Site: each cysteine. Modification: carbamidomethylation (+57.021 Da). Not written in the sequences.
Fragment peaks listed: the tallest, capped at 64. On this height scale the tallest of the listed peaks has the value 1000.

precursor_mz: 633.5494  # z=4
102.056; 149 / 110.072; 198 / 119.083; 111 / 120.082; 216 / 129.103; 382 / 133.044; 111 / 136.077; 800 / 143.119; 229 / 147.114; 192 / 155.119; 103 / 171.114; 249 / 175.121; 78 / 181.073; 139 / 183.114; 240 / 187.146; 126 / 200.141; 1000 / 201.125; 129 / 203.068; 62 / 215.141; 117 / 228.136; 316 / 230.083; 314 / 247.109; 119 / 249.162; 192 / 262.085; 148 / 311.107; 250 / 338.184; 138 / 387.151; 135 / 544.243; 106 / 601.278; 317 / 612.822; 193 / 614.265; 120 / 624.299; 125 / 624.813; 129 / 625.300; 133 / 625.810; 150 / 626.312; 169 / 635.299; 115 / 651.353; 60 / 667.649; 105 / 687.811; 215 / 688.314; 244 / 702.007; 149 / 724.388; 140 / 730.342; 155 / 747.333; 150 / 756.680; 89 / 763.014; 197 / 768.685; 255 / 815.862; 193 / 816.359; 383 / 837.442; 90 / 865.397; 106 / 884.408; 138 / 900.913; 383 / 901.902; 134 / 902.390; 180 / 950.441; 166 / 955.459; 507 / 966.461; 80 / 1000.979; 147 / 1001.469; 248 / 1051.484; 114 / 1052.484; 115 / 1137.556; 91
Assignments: {"147.114": "y1", "614.265": "y5", "902.390": "y7", "747.333": "y12(2+)", "815.862": "y13(2+)", "544.243": "y13(3+)", "865.397": "y14(2+)", "900.913": "y15(2+)", "950.441": "y16(2+)", "1000.979": "y17(2+)", "667.649": "y17(3+)", "1051.484": "y18(2+)", "730.342": "y19(3+)", "768.685": "y20(3+)", "228.136": "b2", "129.103": "y1-H2O", "200.141": "a2", "102.056": "E immonium", "110.072": "H immonium", "133.044": "C(cam) immonium", "136.077": "Y immonium"}
Matches:
1. NLDSTTVAVHGEEIYCKSCYGK | 0.99
Elemental formula: C107H167N29O38S2 | Explained intensity: 42% | Backbone bonds with an ion: 12 of 21 | Protein: Cysteine and glycine-rich protein 1 (CSRP1, P21291) | Position in protein: 43-64 | Organism: Homo sapiens | Measured neutral mass: 2530.168 Da | Residues whose order the peaks leave open: N1-L2, G11-Y15, C16-K17, S18-G21

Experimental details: Sample source (organism): Homo sapiens. Conditions of this sample: material: prostate tissue (FFPE radical prostatectomy); extract: whole cell protein extract, SAX fractionated; method: Super-SILAC spike-in reference, Q Exactive. The protease used was trypsin. For these spectra the fragmentation method was HCD.